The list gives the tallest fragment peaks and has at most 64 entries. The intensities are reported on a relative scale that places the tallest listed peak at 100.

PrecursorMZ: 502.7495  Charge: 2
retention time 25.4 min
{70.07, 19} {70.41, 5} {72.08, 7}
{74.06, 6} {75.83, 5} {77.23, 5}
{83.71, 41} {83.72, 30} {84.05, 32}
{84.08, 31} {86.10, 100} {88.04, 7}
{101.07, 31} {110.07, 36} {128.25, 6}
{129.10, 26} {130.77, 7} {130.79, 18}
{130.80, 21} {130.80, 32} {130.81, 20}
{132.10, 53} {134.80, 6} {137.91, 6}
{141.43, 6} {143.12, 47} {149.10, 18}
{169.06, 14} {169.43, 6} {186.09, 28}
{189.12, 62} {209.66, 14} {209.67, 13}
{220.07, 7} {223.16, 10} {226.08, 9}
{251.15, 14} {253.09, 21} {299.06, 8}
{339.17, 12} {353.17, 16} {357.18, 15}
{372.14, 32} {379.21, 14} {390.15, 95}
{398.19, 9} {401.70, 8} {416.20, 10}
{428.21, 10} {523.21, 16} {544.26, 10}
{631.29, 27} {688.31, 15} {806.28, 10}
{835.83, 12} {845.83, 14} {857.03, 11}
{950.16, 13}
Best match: DHHIQGQGL
Match confidence: 0.99
Lower-ranked matches: none found
Calculated monoisotopic mass: 1003.4835 Da
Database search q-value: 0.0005
Source protein: Drebrin-like protein (DBNL, Q9UJU6)
Protein positions: 361-369
Organism: Homo sapiens
Observed mass: 1003.484 Da
Residues whose order the peaks leave open: D1-H2, I4-Q5
Fragment ions:
{70.07, 19}(?) {70.41, 5}(?) {72.08, 7}(?)
{74.06, 6}(?) {75.83, 5}(?) {77.23, 5}(?)
{83.71, 41}(?) {83.72, 30}(?) {84.05, 32}(immonium Q-NH3)
{84.08, 31}(?) {86.10, 100}(immonium L/I) {88.04, 7}(a1)
{101.07, 31}(immonium Q) {110.07, 36}(immonium H) {128.25, 6}(?)
{129.10, 26}(?) {130.77, 7}(?) {130.79, 18}(?)
{130.80, 21}(?) {130.80, 32}(?) {130.81, 20}(?)
{132.10, 53}(y1) {134.80, 6}(?) {137.91, 6}(?)
{141.43, 6}(?) {143.12, 47}(?) {149.10, 18}(?)
{169.06, 14}(?) {169.43, 6}(?) {186.09, 28}(?)
{189.12, 62}(y2) {209.66, 14}(?) {209.67, 13}(?)
{220.07, 7}(?) {223.16, 10}(?) {226.08, 9}(?)
{251.15, 14}(?) {253.09, 21}(b2) {299.06, 8}(?)
{339.17, 12}(?) {353.17, 16}(?) {357.18, 15}(y4-NH3)
{372.14, 32}(b3-H2O) {379.21, 14}(HIQ internal) {390.15, 95}(b3)
{398.19, 9}(?) {401.70, 8}(?) {416.20, 10}(?)
{428.21, 10}(?) {523.21, 16}(?) {544.26, 10}(?)
{631.29, 27}(b5) {688.31, 15}(b6) {806.28, 10}(?)
{835.83, 12}(?) {845.83, 14}(?) {857.03, 11}(?)
{950.16, 13}(?)

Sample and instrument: The sample is from Homo sapiens. Peptides analyzed as is, no protease digest. Instrument for these spectra: Q Exactive HF.